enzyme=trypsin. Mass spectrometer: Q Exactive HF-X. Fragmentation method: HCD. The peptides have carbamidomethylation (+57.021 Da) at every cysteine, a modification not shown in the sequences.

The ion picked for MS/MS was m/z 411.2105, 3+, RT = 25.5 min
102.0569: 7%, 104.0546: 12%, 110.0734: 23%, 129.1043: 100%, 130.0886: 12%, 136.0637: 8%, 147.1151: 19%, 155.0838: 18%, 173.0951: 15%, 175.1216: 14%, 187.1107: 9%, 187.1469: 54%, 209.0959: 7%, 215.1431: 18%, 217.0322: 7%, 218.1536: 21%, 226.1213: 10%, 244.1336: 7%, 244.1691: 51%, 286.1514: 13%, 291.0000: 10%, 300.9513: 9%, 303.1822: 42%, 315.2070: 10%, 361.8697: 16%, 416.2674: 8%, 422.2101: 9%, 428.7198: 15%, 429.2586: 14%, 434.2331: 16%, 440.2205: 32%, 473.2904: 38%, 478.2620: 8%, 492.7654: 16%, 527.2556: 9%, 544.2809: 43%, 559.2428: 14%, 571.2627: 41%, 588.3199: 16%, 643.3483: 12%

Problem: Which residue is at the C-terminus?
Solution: K (lysine).

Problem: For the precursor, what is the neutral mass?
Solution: From (m/z − 1.00728) × 3 we get 1230.610 Da.

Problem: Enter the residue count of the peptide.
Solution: 11 residues in total.

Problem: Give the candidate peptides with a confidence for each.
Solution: {"EAKEMVDNAPK": 0.99}

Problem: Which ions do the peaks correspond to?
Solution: 129.10 = y1-18, 244.17 = y2, 544.28 = y5, 571.26 = b5-18, 440.22 = b4-18, 147.12 = y1, 173.10 = a2, 643.35 = y6, 104.05 = imm(M), 130.09 = y1-17, 315.21 = y3, 527.26 = y5-17, 102.06 = a1